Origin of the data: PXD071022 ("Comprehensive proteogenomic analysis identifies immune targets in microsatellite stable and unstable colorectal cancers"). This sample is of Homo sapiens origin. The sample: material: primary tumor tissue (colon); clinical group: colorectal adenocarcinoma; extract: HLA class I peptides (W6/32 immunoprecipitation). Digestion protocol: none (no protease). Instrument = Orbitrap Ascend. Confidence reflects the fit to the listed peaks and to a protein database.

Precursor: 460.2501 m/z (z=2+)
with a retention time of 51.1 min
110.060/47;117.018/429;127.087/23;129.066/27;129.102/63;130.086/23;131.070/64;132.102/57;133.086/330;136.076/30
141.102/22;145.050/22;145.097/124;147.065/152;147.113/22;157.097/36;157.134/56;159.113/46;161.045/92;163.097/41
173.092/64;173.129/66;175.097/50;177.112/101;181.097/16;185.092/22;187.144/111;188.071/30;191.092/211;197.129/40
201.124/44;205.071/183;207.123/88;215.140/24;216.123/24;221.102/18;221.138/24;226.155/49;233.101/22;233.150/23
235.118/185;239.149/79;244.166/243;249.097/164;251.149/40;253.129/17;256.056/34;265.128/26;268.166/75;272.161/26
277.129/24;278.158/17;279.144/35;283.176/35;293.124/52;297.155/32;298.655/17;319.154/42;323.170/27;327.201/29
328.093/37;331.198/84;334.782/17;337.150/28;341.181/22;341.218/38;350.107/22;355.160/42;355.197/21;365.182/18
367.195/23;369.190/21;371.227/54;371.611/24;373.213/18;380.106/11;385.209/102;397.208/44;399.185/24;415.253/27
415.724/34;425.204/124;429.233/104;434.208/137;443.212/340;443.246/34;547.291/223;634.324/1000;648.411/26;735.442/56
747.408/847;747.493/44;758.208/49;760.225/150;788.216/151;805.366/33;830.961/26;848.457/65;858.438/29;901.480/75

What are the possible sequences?
1. ATLSICSPK, near certain

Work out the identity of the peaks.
{"129.102": "y1-H2O", "130.086": "y1-NH3", "145.097": "a2", "147.113": "y1", "173.092": "b2", "226.155": "y2-H2O", "244.166": "y2", "268.166": "b3-H2O", "331.198": "y3", "355.197": "b4-H2O", "373.213": "b4", "415.253": "internal TLSI", "415.724": "y8-H2O^2", "434.208": "y4", "547.291": "y5", "634.324": "y6", "747.408": "y7", "848.457": "y8"}

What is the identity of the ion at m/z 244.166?
m/z 244.166 is labelled y2, which refers to the last 2 residues (PK), charge 1+.

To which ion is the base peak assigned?
The identity of the m/z 634.324 peak is y6: the last 6 residues (SICSPK), charge 1+.

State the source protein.
E3 ubiquitin/ISG15 ligase TRIM25 (TRIM25, Q14258), residues 622 to 630.

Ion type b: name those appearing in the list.
b2 and b4.